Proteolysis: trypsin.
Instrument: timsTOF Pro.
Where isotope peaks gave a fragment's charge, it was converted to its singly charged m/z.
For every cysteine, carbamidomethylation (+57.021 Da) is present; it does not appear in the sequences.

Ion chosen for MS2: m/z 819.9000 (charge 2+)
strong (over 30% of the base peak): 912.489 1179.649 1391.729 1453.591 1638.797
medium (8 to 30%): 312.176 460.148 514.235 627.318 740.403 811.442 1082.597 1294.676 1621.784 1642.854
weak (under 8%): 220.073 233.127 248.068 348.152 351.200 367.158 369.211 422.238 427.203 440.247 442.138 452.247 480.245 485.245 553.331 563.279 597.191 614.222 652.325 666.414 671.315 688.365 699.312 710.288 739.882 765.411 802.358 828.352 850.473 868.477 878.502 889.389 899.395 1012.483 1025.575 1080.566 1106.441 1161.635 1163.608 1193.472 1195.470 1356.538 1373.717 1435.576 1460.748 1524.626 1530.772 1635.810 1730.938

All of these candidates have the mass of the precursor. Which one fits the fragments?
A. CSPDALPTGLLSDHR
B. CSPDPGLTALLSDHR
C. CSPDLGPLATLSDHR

The answer is B. For the b and y ions, the match counts are 13 for A, 19 for B and 12 for C.

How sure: 99%
Fragment matches: a2 (220.073), b2 (248.068), y2 (312.176), internal PDPG (367.158), internal PGLT (369.211), y3 (427.203), internal PGLTA (440.247), b4-H2O (442.138), b4 (460.148), internal PDPGL (480.245), y4 (514.235), internal PGLTAL (553.331), b6 (614.222), y5 (627.318), y14²⁺ (739.882), y6 (740.403), y7 (811.442), b8 (828.352), b9 (899.395), y8 (912.489), b10 (1012.483), y9 (1025.575), y10 (1082.597), y11-H2O (1161.635), y11 (1179.649), y12 (1294.676), y13-H2O (1373.717), y13 (1391.729), y14-H2O (1460.748), precursor (1638.797)